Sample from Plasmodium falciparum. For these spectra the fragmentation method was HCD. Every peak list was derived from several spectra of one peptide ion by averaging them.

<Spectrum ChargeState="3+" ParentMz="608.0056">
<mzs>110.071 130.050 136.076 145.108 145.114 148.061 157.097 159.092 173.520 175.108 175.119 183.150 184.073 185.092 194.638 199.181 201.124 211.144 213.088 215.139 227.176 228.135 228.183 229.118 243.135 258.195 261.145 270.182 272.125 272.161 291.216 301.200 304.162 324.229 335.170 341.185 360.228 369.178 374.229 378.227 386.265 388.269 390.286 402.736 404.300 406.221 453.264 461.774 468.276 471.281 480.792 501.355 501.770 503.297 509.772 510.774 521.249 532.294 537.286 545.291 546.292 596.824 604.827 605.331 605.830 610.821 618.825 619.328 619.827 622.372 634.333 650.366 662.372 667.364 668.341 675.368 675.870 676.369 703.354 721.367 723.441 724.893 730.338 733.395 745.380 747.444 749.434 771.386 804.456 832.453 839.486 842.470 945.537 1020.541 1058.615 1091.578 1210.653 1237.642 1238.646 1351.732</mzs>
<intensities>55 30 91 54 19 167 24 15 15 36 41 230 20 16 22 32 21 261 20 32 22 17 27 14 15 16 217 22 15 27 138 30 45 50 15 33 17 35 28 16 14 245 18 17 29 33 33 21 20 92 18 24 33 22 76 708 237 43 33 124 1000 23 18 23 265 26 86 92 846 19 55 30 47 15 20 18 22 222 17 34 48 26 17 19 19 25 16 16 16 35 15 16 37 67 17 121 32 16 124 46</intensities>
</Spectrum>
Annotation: y1 +E (148.061), y2 +I (261.145), y3 +L (374.229), y4 +P (471.281), b4 (747.444), b5++ +G (402.736), b6++ +T (453.264), b7 +D (1020.541), b7++ (510.774), b8 +A (1091.578), b8++ (546.292), b9 +F (1238.646), b9++ (619.827), b10 +I (1351.732), b10++ (676.369), b11++ +P (724.893), y1-H2O (130.050), y2-H2O (243.135), b7-H2O++ (501.770), b8-H2O++ (537.286), b9-H2O++ (610.821), b10-H2O++ (667.364), a9 (1210.653), int. IP-CO (183.150), int. LI-CO (199.181), int. IP (211.144), int. LI (227.176), int. GLG (228.135), int. LGT (272.161), int. IPL (324.229), tag ion (145.108)
Call: (itraq4)-K(itraq4)C(cam)GLGTDAFIPLIE, confident, 99%
Formula: C77[13C]6H136N18[15N]2O23S | Monoisotopic mass: 1820.9950 Da